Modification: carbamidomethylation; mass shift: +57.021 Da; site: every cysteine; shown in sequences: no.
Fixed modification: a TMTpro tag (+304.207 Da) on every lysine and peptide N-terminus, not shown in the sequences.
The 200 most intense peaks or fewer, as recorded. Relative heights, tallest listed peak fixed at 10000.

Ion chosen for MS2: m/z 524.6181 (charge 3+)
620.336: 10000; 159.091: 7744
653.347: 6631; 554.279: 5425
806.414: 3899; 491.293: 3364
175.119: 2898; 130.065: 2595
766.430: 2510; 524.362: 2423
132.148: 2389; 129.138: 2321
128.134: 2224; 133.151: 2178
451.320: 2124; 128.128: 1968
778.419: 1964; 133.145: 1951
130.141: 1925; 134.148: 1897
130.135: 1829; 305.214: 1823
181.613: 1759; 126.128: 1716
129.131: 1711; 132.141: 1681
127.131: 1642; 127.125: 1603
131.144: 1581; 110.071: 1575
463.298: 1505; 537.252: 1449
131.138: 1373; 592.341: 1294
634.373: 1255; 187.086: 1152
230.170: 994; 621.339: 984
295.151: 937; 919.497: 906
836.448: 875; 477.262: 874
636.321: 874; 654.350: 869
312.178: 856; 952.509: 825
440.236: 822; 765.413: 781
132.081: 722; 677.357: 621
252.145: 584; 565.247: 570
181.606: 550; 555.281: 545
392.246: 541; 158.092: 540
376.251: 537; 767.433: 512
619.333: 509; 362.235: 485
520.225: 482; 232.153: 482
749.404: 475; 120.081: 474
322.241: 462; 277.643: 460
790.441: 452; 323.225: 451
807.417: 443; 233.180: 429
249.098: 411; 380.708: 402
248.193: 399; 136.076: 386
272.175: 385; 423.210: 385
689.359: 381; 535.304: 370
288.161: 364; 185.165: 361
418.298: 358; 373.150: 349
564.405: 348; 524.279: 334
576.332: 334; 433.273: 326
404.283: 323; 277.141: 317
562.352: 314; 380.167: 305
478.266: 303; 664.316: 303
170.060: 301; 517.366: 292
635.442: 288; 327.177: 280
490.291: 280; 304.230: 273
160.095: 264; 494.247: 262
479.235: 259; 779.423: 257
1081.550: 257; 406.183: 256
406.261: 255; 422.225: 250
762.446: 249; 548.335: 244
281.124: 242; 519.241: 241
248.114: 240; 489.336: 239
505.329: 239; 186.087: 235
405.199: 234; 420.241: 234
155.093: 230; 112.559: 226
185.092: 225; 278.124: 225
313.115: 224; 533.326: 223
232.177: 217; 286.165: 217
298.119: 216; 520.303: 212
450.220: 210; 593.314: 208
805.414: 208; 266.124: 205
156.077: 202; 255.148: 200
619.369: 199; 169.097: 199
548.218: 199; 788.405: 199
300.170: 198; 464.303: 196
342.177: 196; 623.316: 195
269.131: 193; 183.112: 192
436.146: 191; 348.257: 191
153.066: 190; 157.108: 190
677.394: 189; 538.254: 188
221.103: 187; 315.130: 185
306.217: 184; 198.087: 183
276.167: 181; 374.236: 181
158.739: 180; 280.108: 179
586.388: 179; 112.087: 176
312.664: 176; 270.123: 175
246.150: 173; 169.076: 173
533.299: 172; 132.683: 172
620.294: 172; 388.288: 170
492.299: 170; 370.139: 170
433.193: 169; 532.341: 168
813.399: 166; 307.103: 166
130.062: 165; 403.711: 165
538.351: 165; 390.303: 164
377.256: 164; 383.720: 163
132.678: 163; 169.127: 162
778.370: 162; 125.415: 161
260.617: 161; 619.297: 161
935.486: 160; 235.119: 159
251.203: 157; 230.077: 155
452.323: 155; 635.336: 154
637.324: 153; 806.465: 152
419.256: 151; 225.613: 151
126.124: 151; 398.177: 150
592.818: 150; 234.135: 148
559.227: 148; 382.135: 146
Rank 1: WEWLVNQHR
ID confidence: very strong, 99%
Competing matches: n/a
Modified residues: only the fixed ones; Molecular formula: C67[13C]7H107N19[15N]2O17; Theoretical neutral mass: 1570.8329 Da; Mass error: -0.3 ppm; Intensity explained: 68%; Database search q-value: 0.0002; From protein: Splicing factor 3B subunit 5 (SF3B5, Q9BWJ5); Residues: 29-37; Organism: Homo sapiens; Residues whose order the peaks leave open: none
Assigned peaks: 110.071 -> imm. H, 112.087 -> imm. R-NH3, 126.124 -> tag reporter, 126.128 -> tag reporter, 127.125 -> tag reporter, 127.131 -> tag reporter, 128.128 -> tag reporter, 128.134 -> tag reporter, 129.131 -> tag reporter, 129.138 -> tag reporter, 130.135 -> tag reporter, 130.141 -> tag reporter, 131.138 -> tag reporter, 131.144 -> tag reporter, 132.141 -> tag reporter, 132.148 -> tag reporter, 133.145 -> tag reporter, 133.151 -> tag reporter, 134.148 -> tag reporter, 157.108 -> y1-H2O, 158.092 -> y1-NH3, 159.091 -> imm. W, 160.095 -> imm. W+i, 175.119 -> y1, 266.124 -> int(QH), 269.131 -> y4-NH3^2, 272.175 -> int(WL-CO), 277.643 -> y4^2, 295.151 -> y2-NH3, 300.170 -> int(WL), 305.214 -> intact tag, 306.217 -> intact tag+i, 312.178 -> y2, 327.177 -> y5^2, 342.177 -> int(VNQ), 380.167 -> int(NQH), 383.720 -> y6^2, 422.225 -> y3-H2O, 423.210 -> y3-NH3, 440.236 -> y3, 463.298 -> a1, 464.303 -> a1+i, 479.235 -> int(VNQH), 491.293 -> b1, 492.299 -> b1+i, 537.252 -> y4-NH3, 538.254 -> y4-NH3+i, 554.279 -> y4, 555.281 -> y4+i, 592.341 -> a2, 620.336 -> b2, 621.339 -> b2+i, 636.321 -> y5-NH3, 637.324 -> y5-NH3+i, 653.347 -> y5, 654.350 -> y5+i, 749.404 -> y6-NH3, 766.430 -> y6, 767.433 -> y6+i, 778.419 -> a3, 779.423 -> a3+i, 788.405 -> b3-H2O, 806.414 -> b3, 807.417 -> b3+i, 919.497 -> b4, 935.486 -> y7-NH3, 952.509 -> y7, 1081.550 -> y8

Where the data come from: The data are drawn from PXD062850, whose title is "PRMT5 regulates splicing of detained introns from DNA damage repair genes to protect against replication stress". Organism(s): Homo sapiens. Conditions of this sample: material: Merkel cell carcinoma cells. Digestion: trypsin. Fragmentation by HCD; spectra measured on Orbitrap Eclipse.